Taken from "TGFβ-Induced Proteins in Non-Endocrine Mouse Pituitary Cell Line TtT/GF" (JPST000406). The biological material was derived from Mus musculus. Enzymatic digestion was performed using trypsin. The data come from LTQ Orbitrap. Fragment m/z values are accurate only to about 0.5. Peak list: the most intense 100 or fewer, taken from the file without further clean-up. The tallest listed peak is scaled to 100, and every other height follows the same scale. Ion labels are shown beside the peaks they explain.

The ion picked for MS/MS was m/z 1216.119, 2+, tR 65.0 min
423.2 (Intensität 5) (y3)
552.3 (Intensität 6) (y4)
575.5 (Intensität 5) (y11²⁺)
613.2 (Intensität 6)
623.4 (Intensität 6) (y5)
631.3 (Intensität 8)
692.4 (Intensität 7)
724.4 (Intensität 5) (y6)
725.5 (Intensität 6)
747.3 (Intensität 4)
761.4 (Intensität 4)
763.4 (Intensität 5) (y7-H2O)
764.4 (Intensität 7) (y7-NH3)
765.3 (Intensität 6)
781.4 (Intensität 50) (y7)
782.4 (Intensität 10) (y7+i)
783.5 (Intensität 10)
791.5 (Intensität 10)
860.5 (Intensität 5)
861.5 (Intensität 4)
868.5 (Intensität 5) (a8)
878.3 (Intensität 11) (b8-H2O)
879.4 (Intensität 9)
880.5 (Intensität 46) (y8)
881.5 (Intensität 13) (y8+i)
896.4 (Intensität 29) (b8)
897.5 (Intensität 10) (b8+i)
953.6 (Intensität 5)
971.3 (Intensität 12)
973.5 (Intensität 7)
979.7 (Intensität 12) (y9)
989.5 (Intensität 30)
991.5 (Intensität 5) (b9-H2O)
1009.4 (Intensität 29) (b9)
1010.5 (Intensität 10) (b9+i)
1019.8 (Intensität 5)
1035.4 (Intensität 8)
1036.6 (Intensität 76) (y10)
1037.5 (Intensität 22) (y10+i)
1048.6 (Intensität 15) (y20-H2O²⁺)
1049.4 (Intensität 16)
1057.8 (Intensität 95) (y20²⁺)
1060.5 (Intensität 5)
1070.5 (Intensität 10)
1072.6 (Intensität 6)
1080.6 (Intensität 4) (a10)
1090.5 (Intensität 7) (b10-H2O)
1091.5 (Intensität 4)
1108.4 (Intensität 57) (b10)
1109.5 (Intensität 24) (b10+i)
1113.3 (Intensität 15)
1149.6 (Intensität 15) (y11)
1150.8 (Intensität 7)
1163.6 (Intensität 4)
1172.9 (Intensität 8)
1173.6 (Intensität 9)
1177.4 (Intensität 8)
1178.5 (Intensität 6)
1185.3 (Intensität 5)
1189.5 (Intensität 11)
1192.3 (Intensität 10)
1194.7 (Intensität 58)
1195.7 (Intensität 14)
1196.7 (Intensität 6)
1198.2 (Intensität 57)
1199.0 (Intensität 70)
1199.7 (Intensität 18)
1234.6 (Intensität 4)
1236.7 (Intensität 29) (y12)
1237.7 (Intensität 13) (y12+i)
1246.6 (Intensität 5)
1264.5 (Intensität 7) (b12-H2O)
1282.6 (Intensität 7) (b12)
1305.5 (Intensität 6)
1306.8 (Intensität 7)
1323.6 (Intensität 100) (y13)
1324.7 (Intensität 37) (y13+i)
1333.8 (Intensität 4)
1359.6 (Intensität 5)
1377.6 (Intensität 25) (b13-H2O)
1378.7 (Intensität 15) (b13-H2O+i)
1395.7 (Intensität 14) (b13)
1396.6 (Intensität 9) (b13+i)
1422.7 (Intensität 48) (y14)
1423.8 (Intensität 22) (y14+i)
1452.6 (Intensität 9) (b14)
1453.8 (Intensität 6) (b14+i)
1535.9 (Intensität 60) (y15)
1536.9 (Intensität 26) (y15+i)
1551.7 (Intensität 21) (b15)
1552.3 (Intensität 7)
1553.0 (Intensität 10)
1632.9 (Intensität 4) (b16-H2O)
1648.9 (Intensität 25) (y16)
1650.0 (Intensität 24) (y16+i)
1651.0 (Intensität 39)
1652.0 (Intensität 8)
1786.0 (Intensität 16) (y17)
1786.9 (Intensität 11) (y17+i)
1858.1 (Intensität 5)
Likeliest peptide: STEPC[+57.0215]AHLLVSSIGVVGTAEQNR[+6.0201] 99%
Calculated monoisotopic mass: 2430.2269 Da; Explained intensity: 65%; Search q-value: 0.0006; Residues the ladder does not order: S1-E3, P4-A6, Q21-R23